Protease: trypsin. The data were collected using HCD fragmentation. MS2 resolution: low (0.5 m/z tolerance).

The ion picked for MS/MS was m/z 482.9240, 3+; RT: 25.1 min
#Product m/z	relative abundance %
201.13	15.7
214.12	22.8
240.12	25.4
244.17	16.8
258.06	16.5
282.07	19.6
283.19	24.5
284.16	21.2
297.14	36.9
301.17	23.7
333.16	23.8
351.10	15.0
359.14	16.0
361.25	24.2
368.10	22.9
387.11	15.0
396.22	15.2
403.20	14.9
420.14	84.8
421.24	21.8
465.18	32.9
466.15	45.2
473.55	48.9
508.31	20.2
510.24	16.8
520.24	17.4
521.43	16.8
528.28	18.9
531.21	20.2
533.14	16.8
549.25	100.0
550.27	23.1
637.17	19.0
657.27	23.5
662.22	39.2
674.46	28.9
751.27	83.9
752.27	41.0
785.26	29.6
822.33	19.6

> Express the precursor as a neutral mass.
1445.750 Da, from (m/z − 1.00728) × 3.

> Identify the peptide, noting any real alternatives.
KQGLTEQLESSAR
Estimated confidence: very strong

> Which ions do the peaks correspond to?
333.16 = y3, 420.14 = y4, 549.25 = y5, 662.22 = y6, 214.12 = b4²⁺, 528.28 = b5, 657.27 = b6, 785.26 = b7, 531.21 = y5-H2O, 510.24 = b5-H2O, 421.24 = y4 13C, 550.27 = y5 13C

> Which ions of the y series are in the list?
y3, y4, y5 and y6.